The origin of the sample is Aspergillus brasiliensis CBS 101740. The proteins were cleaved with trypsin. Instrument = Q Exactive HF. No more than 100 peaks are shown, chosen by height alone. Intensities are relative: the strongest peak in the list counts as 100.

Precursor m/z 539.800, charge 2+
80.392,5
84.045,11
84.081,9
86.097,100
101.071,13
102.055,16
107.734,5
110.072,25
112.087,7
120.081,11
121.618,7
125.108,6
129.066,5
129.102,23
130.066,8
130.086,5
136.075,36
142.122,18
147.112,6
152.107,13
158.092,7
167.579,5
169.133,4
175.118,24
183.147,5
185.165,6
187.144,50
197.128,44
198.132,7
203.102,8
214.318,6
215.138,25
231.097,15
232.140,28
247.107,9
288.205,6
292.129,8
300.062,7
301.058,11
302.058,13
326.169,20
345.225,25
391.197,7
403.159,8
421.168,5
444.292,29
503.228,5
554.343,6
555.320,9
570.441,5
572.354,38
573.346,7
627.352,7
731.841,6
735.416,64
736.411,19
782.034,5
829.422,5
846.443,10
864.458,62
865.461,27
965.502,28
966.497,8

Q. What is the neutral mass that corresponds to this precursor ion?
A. 1077.585 Da [(m/z − 1.00728) × 2].

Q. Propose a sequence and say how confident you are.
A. LTEYQVIGR
Certainty: 0.99
Next best: n/a

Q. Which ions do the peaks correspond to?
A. immonium E-18 at 84.045 | immonium L/I at 86.097 | immonium Q at 101.071 | immonium E at 102.055 | immonium R-17 at 112.087 | immonium Y at 136.075 | y1-17 at 158.092 | y1 at 175.118 | a2 at 187.144 | b2-18 at 197.128 | b2-18 M+1 at 198.132 | int(TE-28) at 203.102 | b2 at 215.138 | int(TE) at 231.097 | y2 at 232.140 | int(YQ) at 292.129 | b3-18 at 326.169 | y3 at 345.225 | int(YQV) at 391.197 | int(EYQ-18) at 403.159 | int(EYQ) at 421.168 | y4 at 444.292 | y5-17 at 555.320 | y5 at 572.354 | y6 at 735.416 | y7-18 at 846.443 | y7 at 864.458 | y7 M+1 at 865.461 | y8 at 965.502 | y8 M+1 at 966.497

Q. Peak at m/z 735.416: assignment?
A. m/z: 735.416 | Ion: y6 | Description: the last 6 residues (YQVIGR), charge 1+

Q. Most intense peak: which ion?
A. The annotation at m/z 86.097 is immonium L/I, which stands for the immonium ion of leucine or isoleucine.

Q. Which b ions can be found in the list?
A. b2.